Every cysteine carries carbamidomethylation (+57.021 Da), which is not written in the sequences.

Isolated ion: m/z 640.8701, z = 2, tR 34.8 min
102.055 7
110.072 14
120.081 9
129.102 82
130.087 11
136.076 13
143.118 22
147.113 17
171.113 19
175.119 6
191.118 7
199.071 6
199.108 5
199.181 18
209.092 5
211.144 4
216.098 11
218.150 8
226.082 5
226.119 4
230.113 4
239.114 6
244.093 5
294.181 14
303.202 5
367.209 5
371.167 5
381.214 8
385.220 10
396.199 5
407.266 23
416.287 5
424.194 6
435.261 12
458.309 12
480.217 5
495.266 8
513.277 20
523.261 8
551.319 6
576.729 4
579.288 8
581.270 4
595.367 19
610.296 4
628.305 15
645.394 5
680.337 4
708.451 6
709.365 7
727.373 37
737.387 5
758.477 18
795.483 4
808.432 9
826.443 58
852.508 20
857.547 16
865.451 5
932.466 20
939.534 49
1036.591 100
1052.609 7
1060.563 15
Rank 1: ANTHVLTQLGVK - 90%
PTMs: none; Chemical formula: C56H97N17O17; Precursor mass error: +0.6 ppm; Explained intensity: 24%; Cleavages seen: 7 of 11; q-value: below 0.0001; Neutral mass: 1279.726 Da; Order not fixed by the main ion series: A1-H4, G10-V11
Fragment assignments:
147.113 → y(1)
303.202 → y(3)
416.287 → y(4)
645.394 → y(6)
758.477 → y(7)
857.547 → y(8)
424.194 → b(4)
523.261 → b(5)
737.387 → b(7)
865.451 → b(8)
129.102 → y(1)-H2O
130.087 → y(1)-NH3
396.199 → a(4)
495.266 → a(5)
110.072 → Imm-H
Likely interfering peptide: EPLIVVDGAHTK, 2+, precursor 639.86. Ions: y(3) 385.220, y(5) 513.277, y(6) 628.305, y(7) 727.373, y(8) 826.443, y(10) 1052.609

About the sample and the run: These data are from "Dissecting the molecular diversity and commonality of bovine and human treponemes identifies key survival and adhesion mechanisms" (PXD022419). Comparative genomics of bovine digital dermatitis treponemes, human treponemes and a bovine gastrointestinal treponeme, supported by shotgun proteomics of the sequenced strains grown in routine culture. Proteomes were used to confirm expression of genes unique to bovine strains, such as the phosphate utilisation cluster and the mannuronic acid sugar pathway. Protease used: trypsin. The instrument used was Q Exactive.